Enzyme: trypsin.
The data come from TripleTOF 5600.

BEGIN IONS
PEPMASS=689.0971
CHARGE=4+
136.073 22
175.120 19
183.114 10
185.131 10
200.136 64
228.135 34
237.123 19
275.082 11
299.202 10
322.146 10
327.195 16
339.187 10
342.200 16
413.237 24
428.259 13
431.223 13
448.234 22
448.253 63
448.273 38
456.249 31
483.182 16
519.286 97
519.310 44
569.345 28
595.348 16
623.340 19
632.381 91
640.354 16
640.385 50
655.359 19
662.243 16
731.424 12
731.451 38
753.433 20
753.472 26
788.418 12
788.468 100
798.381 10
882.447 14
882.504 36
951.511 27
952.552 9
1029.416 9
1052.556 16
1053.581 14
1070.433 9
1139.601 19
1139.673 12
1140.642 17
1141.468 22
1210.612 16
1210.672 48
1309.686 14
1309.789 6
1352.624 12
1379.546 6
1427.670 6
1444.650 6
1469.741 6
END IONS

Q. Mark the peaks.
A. 788.468 [y8] | 519.286 [y5] | 632.381 [y6] | 200.136 [a2] | 448.253 [y4] | 731.451 [y7] | 882.504 [b8] | 228.135 [b2] | 456.249 [b4] | 951.511 [y9] | 413.237 [internal VELA] | 136.073 [Imm-Y] | 623.340 [b6-NH3] | 655.359 [y13++] | 175.120 [y1] | 1139.601 [y11] | 342.200 [internal IVE] | 1052.556 [y10] | 1309.686 [y13] | 431.223 [y4-NH3] | 275.082 [internal C(+57.02)N] | 299.202 [a3] | 1444.650 [b13] | 1469.741 [y14]

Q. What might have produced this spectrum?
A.
#1 NIVELAIEAGC(+57.02)NC(+57.02)VASTYGVLASVSR | almost certain

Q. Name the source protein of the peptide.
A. Fructose-bisphosphate aldolase class 1 (fbaB, P0A991), residues 96 to 121.

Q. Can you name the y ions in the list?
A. y1, y4, y5, y6, y7, y8, y9, y10, y11, y13 and y14.

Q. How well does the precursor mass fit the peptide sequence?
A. From the calculated m/z, 689.0954, an error of +2.5 ppm follows.